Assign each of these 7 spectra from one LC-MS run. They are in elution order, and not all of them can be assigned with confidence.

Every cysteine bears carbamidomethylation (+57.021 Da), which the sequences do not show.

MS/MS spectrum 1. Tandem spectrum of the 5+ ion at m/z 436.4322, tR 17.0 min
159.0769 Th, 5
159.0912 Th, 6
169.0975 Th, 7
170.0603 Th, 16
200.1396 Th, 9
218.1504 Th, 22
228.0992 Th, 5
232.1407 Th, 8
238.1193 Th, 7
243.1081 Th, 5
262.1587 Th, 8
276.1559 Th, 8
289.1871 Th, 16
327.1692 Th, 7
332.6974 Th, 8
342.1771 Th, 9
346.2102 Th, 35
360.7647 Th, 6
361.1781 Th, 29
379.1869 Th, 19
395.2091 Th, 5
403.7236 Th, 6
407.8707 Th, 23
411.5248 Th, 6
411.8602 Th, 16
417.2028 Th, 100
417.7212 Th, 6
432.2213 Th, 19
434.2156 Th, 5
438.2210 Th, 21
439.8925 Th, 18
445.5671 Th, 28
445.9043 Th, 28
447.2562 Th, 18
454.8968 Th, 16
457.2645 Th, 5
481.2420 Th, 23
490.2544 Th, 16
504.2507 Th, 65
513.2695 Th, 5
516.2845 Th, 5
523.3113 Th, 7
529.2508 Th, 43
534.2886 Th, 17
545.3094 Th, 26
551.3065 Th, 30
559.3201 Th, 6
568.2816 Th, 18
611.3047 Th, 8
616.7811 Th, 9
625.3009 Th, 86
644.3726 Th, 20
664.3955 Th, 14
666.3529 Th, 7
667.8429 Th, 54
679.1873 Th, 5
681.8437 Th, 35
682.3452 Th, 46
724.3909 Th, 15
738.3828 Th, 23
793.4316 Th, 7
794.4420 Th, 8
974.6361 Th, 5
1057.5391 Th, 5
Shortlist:
1) AWRDGRGAHQNIIPASTGAAK with an M+1 precursor 0.99
Modifications: none | Share of listed intensity explained: 52%
Peak identities: 159.0769 AS internal, 159.0912 imm(W), 169.0975 PA internal, 200.1396 y2-18, 218.1504 y2, 243.1081 QN internal, 289.1871 y3, 346.2102 y4, 379.1869 b10^3, 417.2028 b11^3, 447.2562 y5, 454.8968 b12^3, 504.2507 b9^2, 516.2845 y6-18, 529.2508 b4, 534.2886 y6, 568.2816 b10^2, 616.7811 b11-17^2, 625.3009 b11^2, 681.8437 b12^2, 682.3452 b12^2 iso1, 738.3828 b13^2

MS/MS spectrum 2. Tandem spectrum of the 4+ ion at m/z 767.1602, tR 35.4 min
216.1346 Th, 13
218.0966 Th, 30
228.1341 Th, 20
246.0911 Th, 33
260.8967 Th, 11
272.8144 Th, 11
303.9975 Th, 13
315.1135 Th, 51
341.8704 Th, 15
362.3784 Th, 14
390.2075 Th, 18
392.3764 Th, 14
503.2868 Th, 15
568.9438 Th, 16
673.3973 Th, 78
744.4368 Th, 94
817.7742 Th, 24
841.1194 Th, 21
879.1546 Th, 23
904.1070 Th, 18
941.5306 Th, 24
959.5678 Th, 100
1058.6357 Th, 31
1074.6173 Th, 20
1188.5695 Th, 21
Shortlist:
1) NMSVIAHVDHGKSTLTDSLVSKAGIIAGSR with an M+1 precursor 0.60
2) other 0.40
Peak identities: 216.1346 KS internal, 218.0966 a2, 246.0911 b2, 315.1135 b3-18, 390.2075 y4, 503.2868 y5, 673.3973 y7, 744.4368 y8, 959.5678 y10, 1058.6357 y11

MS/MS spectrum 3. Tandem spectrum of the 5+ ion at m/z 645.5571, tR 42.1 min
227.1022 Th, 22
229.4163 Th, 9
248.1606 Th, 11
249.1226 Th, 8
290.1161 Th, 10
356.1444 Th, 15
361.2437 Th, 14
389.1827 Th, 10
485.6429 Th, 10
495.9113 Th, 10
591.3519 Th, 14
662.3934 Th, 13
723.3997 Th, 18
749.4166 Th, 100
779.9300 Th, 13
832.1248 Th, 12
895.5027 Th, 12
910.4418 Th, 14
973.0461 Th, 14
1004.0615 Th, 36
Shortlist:
1) KSKPHIQVDIGGGQLKTFAPEEISAMVLTK with an M+1 precursor 0.60
2) other 0.40
Peak identities: 227.1022 PE internal, 248.1606 y2, 249.1226 TF internal, 290.1161 SAM internal, 356.1444 PEE internal, 361.2437 y3, 389.1827 SAMV internal, 591.3519 y5, 662.3934 y6, 723.3997 b14^2, 749.4166 y7, 779.9300 b15^2, 973.0461 y18-18^2

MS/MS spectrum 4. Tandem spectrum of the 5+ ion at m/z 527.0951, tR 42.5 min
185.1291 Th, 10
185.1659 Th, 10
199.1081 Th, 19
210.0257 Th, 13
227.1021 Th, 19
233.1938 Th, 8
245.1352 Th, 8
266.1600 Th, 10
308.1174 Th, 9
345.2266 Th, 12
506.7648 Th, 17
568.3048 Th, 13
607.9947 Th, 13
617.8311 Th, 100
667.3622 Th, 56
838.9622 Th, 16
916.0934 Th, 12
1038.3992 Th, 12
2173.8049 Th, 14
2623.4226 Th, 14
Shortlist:
1) IAPELYHKMLVVGGIDRVYEIGR with an M+3 precursor 0.60
2) other 0.40
Peak identities: 185.1291 b2, 199.1081 PE-28 internal, 227.1021 PE internal, 266.1600 HK internal, 345.2266 y3, 617.8311 y11^2, 667.3622 y12^2, 838.9622 y15^2

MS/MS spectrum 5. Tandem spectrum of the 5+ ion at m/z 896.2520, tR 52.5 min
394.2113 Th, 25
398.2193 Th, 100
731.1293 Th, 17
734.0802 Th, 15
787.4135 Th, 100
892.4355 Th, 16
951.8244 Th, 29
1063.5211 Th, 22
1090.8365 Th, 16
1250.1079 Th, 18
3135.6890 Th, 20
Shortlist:
1) IHFPLATYAPVISAEKAYHEQLSVADITNACFEPANQMVK with an M+3 precursor 0.60
2) other 0.40
Peak identities: 394.2113 y7^2, 398.2193 b3, 787.4135 y7, 1063.5211 y9

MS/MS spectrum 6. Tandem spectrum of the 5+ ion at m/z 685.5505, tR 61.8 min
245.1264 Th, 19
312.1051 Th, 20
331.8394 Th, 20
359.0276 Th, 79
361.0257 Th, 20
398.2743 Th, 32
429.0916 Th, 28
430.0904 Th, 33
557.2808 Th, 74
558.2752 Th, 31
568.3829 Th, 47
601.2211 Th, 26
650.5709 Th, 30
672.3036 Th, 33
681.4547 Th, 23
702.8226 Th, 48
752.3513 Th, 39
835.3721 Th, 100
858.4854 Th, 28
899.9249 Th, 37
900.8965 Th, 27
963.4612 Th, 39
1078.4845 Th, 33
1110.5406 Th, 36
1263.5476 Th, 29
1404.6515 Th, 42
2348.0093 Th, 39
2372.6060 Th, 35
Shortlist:
1) GIKVVAINDPFIDLQYMVYMFKYDSTHGR with an M+3 precursor 0.90
Modifications: none | Share of listed intensity explained: 51%
Peak identities: 245.1264 PF internal, 398.2743 b4, 557.2808 y5, 568.3829 b6, 672.3036 y6, 681.4547 b7, 702.8226 y11^2, 752.3513 y12^2, 835.3721 y7, 963.4612 y8, 1110.5406 y9, 1404.6515 y11

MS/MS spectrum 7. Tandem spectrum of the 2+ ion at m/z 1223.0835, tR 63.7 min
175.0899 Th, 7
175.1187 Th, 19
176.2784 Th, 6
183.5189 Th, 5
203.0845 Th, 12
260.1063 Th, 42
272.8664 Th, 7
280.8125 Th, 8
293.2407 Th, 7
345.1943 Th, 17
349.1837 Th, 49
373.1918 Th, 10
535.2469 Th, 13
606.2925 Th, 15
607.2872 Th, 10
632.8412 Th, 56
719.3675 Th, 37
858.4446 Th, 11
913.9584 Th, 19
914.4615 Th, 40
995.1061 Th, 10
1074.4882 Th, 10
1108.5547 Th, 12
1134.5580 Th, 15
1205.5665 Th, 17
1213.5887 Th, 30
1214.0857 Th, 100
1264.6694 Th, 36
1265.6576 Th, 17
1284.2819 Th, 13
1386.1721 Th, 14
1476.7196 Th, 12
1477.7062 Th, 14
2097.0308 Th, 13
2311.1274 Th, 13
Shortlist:
1) AMGIMN(+0.98)SFVNDIFERIAGESSR 0.60
2) AMGIMNSFVNDIFERIAGESSR with an M+1 precursor 0.30
Either deamidation, or the instrument picked a heavier isotope.
Taxon: Salmo salar
Peak identities for the leading candidate: 175.0899 a2, 175.1187 y1, 203.0845 b2, 260.1063 b3, 345.1943 a4, 349.1837 y3, 373.1918 b4, 535.2469 y5, 606.2925 y6, 632.8412 y11^2, 719.3675 y7, 858.4446 y8-17, 913.9584 y16^2, 914.4615 y16^2 iso1, 1134.5580 y10-17, 1214.0857 precursor-18^2, 1264.6694 y11, 1476.7196 y13-17

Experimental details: This one is from Salmo salar. Skin mucus soluble protein (20 µg in PBS, pH 8 with ammonium bicarbonate) digested with trypsin overnight; nanoLC (Ultimate 3000) coupled to Q Exactive LC-MS/MS; MaxQuant label-free (MaxLFQ) quantification against salmon proteome. Conditions of this sample: material: skin mucus; time: 7 weeks of feeding. Protease used: trypsin. Note that the data were acquired on Q Exactive with HCD fragmentation.